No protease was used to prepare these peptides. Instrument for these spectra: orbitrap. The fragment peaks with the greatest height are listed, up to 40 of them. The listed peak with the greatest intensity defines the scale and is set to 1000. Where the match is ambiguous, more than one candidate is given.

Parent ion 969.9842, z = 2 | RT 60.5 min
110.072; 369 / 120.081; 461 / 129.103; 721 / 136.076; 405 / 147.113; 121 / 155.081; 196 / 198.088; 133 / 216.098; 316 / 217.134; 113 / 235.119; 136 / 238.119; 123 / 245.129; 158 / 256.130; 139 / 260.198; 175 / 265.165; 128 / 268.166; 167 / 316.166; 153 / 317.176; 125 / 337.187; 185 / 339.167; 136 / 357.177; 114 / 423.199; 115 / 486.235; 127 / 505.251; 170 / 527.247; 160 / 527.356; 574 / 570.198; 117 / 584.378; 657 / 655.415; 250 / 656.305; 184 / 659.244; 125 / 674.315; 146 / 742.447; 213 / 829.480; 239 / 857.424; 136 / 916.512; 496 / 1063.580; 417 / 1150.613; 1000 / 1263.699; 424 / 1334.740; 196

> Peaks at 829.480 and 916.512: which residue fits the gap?
Peak-to-peak difference 87.032; matches serine (S), residue mass 87.032.

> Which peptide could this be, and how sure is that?
GGTMGSNALSFSSSAGPGLLK
Confidence: 0.99

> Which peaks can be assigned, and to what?
mz,ion
120.081,immonium F
129.103,y1-H2O
147.113,y1
155.081,int. GP
198.088,b3-H2O
216.098,b3
260.198,y2
268.166,int. PGL
527.356,y5
584.378,y6
655.415,y7
659.244,b8-NH3
742.447,y8
829.480,y9
916.512,y10
1063.580,y11
1150.613,y12
1263.699,y13
1334.740,y14

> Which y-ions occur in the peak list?
y1, y2, y5, y6, y7, y8, y9, y10, y11, y12, y13 and y14.

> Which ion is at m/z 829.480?
For m/z 829.480, the assignment is y9: the last 9 residues (SSAGPGLLK), charge 1+.

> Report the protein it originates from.
Keratin, type II cytoskeletal 7 (KRT7, P08729), residues 433 to 453.

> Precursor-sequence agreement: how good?
The calculated m/z is 969.9831, so the error is +1.1 ppm.